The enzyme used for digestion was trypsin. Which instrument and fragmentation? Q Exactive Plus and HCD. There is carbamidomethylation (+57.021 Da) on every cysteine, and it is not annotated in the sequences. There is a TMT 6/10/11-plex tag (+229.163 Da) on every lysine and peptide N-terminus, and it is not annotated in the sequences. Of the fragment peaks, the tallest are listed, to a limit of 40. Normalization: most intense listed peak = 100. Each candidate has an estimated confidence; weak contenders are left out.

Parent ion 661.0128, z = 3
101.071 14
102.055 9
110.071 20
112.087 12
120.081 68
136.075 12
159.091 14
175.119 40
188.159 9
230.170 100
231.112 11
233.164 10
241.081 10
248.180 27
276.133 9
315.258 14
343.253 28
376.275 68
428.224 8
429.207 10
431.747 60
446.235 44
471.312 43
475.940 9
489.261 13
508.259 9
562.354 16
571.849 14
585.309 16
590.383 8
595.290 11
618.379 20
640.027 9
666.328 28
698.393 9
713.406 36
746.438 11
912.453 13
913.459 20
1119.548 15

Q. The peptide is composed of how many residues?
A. 14 residues long.

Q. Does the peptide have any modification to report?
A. No.

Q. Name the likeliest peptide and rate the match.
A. LQFQEEDFIRPSSR
Certainty: almost certain, 99%

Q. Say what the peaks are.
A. cleaved tag at 230.17 | immonium F at 120.08 | y(7)^2 at 431.75 | y(4) at 446.24 | b(2) at 471.31 | y(1) at 175.12 | b(1) at 343.25 | b(3) at 618.38 | y(5)-17 at 585.31 | b(7) at 1119.55 | immonium Q at 101.07 | a(1) at 315.26 | y(8)^2 at 489.26 | immonium R-17 at 112.09 | b(4) at 746.44 | y(4)-17 at 429.21 | y(6)-17 at 698.39 | immonium E at 102.06 | int QF at 276.13 | a(3) at 590.38 | y(4)-18 at 428.22

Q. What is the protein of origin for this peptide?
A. Protein-tyrosine kinase 2-beta (Ptk2b, E9Q2A6), residues 735 to 748.

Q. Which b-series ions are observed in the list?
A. b1, b2, b3, b4 and b7.

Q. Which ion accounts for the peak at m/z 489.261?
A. The identity of the m/z 489.261 peak is y(8)^2: the last 8 residues (DFIRPSSR), charge 2+.

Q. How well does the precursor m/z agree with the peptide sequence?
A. With a calculated m/z of 661.0162, the error comes to -5.1 ppm.